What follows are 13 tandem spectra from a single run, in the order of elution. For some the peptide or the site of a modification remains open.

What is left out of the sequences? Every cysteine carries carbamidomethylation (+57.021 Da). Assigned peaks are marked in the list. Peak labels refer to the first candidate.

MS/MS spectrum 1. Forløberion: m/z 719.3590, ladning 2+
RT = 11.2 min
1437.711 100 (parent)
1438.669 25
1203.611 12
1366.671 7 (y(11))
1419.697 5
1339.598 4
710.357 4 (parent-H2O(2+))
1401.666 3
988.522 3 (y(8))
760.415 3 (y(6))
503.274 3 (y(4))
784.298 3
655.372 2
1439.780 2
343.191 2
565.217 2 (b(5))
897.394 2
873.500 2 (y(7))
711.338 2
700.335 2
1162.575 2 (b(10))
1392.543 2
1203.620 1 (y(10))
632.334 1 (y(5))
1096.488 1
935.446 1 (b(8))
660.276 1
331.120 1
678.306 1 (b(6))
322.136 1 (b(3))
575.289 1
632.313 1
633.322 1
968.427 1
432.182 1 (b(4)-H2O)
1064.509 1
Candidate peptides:
1. AYSQDLKEQVEK (confidence 0.99)
Chemical formula: C62H100N16O23
Calculated mass: 1436.7147 Da
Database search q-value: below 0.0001
Probable second peptide in the scan: VKDQALSDYEDR (2+), giving b(6) at 655.372 | y(7) at 897.394 | y(8) at 968.427 | y(9) at 1096.488 | y(11) at 1339.598

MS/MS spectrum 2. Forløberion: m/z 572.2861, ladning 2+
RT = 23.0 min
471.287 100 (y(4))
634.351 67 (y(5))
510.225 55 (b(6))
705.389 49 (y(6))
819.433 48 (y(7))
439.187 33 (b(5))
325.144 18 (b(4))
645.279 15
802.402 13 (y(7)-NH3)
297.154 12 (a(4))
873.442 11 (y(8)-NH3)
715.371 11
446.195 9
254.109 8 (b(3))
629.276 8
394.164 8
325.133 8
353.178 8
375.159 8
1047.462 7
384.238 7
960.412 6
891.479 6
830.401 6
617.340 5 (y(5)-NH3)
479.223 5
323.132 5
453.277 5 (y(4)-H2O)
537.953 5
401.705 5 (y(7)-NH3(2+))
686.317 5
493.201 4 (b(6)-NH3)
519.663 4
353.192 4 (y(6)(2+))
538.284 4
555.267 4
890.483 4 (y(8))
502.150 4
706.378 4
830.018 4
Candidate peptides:
1. [Gln->pyro-Glu]-QAAANAYPQVK (confidence 0.99)
Chemical formula: C51H78N14O16
Calculated mass: 1142.5720 Da
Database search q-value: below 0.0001

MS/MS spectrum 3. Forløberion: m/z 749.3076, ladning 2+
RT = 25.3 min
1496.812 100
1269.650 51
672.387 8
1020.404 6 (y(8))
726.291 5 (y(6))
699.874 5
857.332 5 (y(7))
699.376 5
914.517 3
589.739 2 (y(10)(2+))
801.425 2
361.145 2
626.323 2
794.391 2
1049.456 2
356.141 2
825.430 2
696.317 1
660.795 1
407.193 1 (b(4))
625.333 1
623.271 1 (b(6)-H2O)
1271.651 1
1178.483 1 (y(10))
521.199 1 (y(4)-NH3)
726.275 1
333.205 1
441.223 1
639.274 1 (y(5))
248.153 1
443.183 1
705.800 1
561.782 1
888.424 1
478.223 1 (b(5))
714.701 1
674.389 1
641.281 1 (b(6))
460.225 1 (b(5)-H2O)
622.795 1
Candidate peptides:
1. GYVSAYMSTDM[Oxidation]EK (confidence 0.65)
2. GYVSAYM[Oxidation]STDMEK (confidence 0.25)

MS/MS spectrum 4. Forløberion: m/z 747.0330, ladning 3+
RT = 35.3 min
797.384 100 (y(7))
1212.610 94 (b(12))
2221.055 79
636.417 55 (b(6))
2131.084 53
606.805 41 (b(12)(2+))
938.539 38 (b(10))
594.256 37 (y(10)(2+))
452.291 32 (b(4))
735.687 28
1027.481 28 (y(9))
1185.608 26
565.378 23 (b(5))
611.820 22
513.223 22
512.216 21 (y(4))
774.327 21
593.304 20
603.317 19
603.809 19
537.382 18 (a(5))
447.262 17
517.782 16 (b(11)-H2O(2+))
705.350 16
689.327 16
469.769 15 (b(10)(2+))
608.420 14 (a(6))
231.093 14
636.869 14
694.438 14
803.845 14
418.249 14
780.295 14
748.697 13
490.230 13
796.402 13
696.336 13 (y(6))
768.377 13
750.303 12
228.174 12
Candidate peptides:
1. RVPVIAGTGSNCTETAIMM[Oxidation]SK (confidence 0.45)
2. RVPVIAGTGSNCTETAIM[Oxidation]MSK (confidence 0.45)

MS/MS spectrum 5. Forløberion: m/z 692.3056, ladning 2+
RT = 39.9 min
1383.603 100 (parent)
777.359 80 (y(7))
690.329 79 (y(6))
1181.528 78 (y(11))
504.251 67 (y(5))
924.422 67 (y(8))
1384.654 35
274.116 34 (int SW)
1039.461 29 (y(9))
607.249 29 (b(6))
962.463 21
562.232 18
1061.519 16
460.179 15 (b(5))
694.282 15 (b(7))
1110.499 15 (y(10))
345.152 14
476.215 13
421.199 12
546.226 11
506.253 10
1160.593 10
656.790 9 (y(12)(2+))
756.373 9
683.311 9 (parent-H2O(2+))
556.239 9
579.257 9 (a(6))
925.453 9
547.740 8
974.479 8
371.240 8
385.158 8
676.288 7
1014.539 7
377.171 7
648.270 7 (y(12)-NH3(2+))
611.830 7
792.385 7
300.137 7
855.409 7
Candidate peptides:
1. AMAADFSWGNSAR (confidence 0.99)
Chemical formula: C59H86N18O19S
Calculated mass: 1382.6037 Da
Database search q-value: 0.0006

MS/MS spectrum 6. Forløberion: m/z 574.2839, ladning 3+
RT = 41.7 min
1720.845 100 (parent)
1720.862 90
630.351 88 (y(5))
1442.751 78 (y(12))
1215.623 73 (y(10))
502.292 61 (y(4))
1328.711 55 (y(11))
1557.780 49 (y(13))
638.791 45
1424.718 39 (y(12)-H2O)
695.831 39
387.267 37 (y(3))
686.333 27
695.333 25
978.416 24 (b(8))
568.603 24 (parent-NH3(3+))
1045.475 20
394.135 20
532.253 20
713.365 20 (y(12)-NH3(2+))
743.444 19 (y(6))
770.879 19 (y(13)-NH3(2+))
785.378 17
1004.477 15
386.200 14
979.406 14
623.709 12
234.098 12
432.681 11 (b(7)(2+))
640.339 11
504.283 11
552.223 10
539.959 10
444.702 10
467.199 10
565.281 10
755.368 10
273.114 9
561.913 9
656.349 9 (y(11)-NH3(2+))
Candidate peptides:
1. YDNLDKDNIQDVLR (confidence 0.99)
Chemical formula: C73H117N21O27
Calculated mass: 1719.8428 Da
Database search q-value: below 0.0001

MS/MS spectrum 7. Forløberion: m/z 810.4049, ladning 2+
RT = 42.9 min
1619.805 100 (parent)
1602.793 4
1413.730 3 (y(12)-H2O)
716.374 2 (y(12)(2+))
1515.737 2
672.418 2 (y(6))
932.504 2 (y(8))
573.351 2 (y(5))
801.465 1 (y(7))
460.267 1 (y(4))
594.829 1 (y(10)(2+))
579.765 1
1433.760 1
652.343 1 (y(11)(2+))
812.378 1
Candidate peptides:
1. GMQDKQMEVLEAIK (confidence 0.90)
Chemical formula: C68H118N18O23S2
Calculated mass: 1618.8059 Da
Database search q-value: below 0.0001

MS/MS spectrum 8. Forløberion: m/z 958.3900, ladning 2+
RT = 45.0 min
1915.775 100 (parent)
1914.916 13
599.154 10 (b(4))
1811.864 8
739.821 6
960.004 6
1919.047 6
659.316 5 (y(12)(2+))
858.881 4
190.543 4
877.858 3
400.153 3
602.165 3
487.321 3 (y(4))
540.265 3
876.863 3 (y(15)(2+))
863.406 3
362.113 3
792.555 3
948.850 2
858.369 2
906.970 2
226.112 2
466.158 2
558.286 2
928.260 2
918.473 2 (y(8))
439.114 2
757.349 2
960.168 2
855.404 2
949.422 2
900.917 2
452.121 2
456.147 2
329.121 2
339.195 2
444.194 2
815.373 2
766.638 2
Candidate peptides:
1. YCDCPACAACEALLNK (confidence 0.90)
Chemical formula: C77H122N22O27S4
Calculated mass: 1914.7733 Da
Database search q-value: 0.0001

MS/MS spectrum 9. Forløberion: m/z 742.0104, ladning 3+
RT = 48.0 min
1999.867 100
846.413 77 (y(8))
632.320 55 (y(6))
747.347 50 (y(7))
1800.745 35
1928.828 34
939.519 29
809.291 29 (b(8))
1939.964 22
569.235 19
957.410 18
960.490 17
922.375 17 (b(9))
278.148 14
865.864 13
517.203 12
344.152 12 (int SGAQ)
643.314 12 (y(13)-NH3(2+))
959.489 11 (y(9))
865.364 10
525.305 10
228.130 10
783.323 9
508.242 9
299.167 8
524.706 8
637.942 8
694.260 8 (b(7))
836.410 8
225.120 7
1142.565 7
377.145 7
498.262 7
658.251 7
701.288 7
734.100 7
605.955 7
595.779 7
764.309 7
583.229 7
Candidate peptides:
1. SAAEDGYDISGAQIVDPATSEK (confidence 0.90)
Chemical formula: C93H146N24O39
Calculated mass: 2223.0179 Da
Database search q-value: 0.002

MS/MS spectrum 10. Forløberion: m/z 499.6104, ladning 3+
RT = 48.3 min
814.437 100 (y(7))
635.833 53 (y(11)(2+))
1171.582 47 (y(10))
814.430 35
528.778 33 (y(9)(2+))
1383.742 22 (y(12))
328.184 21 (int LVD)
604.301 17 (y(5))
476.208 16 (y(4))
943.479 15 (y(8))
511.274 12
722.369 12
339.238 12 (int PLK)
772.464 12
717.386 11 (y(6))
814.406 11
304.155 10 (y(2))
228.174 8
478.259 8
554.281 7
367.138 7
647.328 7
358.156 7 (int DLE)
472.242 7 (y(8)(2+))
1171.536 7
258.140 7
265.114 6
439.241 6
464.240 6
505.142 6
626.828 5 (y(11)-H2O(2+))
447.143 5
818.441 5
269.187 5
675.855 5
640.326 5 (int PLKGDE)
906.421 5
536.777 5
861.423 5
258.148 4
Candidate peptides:
1. ILVDLEPLKGDER (confidence 0.99)
Chemical formula: C66H113N17O22
Calculated mass: 1495.8246 Da
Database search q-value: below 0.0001

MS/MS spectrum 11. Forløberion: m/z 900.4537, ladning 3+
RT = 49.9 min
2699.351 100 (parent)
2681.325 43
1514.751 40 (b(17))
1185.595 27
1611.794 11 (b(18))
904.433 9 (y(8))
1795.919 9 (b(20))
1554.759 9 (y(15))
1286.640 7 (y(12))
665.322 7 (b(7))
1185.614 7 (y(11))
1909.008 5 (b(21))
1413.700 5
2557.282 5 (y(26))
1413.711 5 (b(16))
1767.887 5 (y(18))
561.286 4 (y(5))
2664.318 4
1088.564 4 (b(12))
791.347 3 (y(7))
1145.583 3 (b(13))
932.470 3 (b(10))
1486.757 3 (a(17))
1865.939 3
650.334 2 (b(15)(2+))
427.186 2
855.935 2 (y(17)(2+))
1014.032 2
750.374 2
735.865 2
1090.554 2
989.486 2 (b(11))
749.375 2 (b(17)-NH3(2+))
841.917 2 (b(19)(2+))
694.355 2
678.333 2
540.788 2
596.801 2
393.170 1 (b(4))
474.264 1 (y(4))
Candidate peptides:
1. AAYSSGKPAVGVGPGNTPAIIDDSADIR (confidence 0.99)
Chemical formula: C116H187N33O41
Calculated mass: 2698.3562 Da
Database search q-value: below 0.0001

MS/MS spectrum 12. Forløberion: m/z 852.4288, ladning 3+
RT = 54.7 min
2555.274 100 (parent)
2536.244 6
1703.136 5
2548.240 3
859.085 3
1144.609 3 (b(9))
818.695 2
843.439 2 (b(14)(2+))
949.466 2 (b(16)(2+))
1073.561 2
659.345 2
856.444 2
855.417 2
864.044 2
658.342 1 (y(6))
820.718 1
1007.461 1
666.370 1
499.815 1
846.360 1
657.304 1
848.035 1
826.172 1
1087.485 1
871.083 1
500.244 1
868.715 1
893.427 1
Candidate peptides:
1. FKFETLQLHVGQEQPDPVTDAR (confidence 0.60)
2. anything else (confidence 0.40)

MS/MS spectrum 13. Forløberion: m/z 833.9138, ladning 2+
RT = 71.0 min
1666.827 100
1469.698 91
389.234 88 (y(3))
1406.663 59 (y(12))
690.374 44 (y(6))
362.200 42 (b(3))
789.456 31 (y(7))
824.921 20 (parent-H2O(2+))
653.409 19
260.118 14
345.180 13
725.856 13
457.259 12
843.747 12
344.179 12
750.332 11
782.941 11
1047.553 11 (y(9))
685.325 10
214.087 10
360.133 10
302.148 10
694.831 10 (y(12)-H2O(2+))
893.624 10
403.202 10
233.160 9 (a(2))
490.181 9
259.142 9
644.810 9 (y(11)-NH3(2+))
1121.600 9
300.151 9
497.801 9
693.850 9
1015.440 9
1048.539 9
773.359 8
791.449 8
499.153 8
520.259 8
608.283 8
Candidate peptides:
1. IFTEEEEVMAVIEK (confidence 0.90)
Chemical formula: C74H119N15O26S
Calculated mass: 1665.8171 Da
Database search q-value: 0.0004

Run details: For digestion, trypsin was used.